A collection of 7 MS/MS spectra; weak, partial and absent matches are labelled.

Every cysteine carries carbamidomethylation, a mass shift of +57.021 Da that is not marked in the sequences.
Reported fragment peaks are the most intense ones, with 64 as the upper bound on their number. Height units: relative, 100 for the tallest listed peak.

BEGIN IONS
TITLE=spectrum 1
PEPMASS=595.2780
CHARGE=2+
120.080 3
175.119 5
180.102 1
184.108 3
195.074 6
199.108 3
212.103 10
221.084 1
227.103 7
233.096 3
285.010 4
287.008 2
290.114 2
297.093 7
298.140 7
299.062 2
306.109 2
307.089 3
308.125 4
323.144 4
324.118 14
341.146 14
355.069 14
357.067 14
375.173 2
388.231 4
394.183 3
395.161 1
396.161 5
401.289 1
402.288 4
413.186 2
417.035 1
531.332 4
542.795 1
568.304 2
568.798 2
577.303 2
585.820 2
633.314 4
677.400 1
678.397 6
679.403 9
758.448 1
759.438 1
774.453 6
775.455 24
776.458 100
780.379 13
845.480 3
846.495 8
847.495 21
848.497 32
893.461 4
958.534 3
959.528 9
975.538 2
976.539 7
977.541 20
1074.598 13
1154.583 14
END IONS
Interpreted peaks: nothing assigned
Peptide call: unidentified

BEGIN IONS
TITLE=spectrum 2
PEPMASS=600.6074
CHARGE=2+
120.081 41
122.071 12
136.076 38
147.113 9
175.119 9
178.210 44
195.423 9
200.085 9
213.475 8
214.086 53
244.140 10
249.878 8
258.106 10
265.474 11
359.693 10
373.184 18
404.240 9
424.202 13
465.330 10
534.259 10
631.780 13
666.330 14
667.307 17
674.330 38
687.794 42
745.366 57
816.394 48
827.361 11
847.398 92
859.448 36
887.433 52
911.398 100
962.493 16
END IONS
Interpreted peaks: nothing assigned
Peptide call: none found

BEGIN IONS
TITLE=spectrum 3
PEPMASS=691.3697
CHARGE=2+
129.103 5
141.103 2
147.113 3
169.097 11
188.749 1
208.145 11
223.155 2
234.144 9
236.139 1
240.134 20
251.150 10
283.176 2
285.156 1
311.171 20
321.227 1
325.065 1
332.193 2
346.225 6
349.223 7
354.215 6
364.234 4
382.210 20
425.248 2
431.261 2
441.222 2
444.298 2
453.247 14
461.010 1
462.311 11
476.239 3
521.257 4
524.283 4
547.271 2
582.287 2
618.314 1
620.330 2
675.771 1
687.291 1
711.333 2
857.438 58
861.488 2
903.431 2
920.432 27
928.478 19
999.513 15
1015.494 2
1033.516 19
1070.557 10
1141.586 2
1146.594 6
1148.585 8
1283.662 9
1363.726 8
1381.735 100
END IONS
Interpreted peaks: nothing assigned
Peptide call: no confident match

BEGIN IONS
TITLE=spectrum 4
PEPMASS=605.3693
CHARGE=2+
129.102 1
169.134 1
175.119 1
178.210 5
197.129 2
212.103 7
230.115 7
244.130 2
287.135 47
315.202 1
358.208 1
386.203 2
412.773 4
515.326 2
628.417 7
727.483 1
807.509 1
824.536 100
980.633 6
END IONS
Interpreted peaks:
315.202  y3+ +PAK
980.633  y9+
230.115  b2+ +TQ
129.102  y1-H2O+
212.103  b2-H2O+
Peptide call: TQPLVLRSPAK - 40%

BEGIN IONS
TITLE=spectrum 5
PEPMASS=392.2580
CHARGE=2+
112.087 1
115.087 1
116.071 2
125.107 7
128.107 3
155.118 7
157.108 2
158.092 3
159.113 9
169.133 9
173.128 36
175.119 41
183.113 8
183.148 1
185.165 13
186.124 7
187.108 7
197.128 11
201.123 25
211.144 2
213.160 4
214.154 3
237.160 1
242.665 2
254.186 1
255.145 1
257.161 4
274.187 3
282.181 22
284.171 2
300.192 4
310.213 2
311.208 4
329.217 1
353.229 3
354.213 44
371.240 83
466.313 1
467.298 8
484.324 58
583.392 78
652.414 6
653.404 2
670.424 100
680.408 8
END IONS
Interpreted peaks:
175.119  y1+ +R
274.187  y2+ +V
371.240  y3+ +P
484.324  y4+ +L
242.665  y4++
583.392  y5+ +V
670.424  y6+ +S
201.123  b2+ +LS
300.192  b3+ +V
157.108  y1-H2O+
158.092  y1-NH3+
257.161  y2-NH3+
353.229  y3-H2O+
354.213  y3-NH3+
466.313  y4-H2O+
467.298  y4-NH3+
652.414  y6-H2O+
183.113  b2-H2O+
282.181  b3-H2O+
173.128  a2+
159.113  SV-CO internal
169.133  PV-CO internal
183.148  LP-CO internal
185.165  VL-CO internal
187.108  SV internal
197.128  PV internal
211.144  LP internal
213.160  VL internal
310.213  VLP internal
112.087  R-NH3 immonium
Peptide call: LSVLPVR - 95%
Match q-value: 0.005

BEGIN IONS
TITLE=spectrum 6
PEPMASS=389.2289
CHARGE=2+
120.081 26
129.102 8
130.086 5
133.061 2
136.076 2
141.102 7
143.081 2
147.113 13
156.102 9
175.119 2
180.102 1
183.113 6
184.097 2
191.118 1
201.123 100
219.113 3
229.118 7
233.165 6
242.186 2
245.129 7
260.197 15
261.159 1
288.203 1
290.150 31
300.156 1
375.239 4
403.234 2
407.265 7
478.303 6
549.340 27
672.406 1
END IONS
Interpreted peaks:
147.113  y1+ +K
260.197  y2+ +I
407.265  y3+ +F
478.303  y4+ +A
549.340  y5+ +A
229.118  b2+ +DI
300.156  b3+ +A
129.102  y1-H2O+
130.086  y1-NH3+
242.186  y2-H2O+
201.123  a2+
143.081  AA internal
191.118  AF-CO internal
219.113  AF internal
233.165  FI-CO internal
261.159  FI internal
290.150  AAF internal
403.234  IAAF internal
120.081  F immonium
Peptide call: DIAAFIK - 70%; alternatively DLAAFLK - 10%
Mass alone cannot separate the I and L versions.

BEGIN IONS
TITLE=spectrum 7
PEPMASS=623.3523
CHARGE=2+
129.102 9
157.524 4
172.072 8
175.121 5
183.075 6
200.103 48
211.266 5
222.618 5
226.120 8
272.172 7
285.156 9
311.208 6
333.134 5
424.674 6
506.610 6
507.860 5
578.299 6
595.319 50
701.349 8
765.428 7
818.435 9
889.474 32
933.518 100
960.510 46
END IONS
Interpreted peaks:
175.121  y1+ +R
272.172  y2+ +P
595.319  y5+ +PPE
765.428  y7+ +GL
933.518  y9+ +PA
200.103  b2+ +AQ
578.299  y5-NH3+
183.075  b2-NH3+
226.120  PAG internal
Peptide call: AQLPAGLPPEPR - 95%
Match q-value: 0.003

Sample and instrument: Species listed for the study: Spodoptera frugiperda and Trichoplusia ni. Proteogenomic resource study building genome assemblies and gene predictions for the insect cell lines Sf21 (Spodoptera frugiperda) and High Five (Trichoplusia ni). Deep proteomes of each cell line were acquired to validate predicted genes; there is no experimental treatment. Proteins were subjected to digestion with trypsin. Multiply charged fragments may be listed at their singly charged m/z, since the data were charge-deconvoluted.